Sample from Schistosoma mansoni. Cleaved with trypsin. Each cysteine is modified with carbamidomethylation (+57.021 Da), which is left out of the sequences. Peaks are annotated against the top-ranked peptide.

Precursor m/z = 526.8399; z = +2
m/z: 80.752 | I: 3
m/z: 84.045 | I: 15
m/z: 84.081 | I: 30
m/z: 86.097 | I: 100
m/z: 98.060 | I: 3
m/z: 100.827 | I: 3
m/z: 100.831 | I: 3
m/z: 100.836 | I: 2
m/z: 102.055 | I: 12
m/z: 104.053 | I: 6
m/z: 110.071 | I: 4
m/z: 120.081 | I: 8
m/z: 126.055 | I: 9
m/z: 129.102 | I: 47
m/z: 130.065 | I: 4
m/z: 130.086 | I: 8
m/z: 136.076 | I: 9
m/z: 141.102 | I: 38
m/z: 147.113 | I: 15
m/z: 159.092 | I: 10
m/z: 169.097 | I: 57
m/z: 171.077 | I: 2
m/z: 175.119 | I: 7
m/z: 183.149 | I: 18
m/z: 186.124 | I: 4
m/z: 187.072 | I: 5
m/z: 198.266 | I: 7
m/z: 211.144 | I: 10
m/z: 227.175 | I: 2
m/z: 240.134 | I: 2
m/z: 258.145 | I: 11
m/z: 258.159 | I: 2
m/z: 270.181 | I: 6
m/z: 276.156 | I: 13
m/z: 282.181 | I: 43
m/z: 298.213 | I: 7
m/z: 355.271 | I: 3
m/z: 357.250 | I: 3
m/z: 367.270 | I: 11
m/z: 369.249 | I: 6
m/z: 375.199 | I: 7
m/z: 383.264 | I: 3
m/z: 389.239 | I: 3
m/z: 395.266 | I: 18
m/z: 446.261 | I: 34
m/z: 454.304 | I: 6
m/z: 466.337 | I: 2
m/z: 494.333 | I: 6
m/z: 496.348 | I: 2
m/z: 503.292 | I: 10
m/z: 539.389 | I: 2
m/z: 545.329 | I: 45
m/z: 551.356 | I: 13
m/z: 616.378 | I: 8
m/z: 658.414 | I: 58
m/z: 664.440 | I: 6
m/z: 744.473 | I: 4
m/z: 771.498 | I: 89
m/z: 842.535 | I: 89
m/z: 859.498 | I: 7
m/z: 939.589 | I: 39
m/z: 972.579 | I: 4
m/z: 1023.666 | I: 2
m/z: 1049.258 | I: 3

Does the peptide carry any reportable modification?
No, none to report.

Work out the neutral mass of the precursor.
1051.665 Da, where the mass equals 2 times (m/z − 1.00728).

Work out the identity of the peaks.
y1 +K	147.113
y2 +E	276.156
y3 +I	389.239
y4 +G	446.261
y5 +V	545.329
y6 +L	658.414
y7 +L	771.498
y8 +A	842.535
y9 +P	939.589
b2 +IP	211.144
b3 +A	282.181
b4 +L	395.266
b7 +LVG	664.440
y1-H2O	129.102
y1-NH3	130.086
y2-H2O	258.145
a2	183.149
a4	367.270
int(PA-CO)	141.102
int(PA)	169.097
int(LL)	227.175
int(LVG)	270.181
int(ALL)	298.213
int(LLVG)	383.264
int(PALLV)	494.333
int(PALLVG)	551.356
imm E-H2O	84.045
imm K-NH3	84.081
imm L/I	86.097
imm E	102.055

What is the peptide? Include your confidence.
IPALLVGIEK
Estimated confidence: high